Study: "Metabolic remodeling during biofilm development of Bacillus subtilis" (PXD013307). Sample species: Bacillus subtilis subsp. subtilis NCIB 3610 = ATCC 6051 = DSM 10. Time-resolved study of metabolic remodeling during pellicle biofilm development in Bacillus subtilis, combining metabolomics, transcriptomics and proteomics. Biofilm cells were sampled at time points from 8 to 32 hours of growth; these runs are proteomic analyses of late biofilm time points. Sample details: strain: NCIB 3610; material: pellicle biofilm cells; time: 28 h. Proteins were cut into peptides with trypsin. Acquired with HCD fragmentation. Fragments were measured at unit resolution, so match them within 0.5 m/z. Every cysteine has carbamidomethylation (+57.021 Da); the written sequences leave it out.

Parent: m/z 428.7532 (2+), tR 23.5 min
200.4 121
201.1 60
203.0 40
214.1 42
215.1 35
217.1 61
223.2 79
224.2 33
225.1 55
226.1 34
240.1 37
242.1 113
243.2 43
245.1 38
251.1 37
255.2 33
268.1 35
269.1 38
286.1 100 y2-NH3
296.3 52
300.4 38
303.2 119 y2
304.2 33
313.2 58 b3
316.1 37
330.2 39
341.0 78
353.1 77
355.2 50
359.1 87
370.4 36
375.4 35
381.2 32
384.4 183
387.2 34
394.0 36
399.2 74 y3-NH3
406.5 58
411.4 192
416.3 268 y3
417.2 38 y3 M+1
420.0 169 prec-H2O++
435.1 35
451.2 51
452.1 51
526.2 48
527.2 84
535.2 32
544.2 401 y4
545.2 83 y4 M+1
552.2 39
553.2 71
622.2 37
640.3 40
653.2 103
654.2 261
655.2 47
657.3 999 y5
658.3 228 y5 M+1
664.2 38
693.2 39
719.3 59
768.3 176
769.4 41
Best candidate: AQLQLQR, 70% or AQLQIQR, 30%
Leucine and isoleucine cannot be told apart here.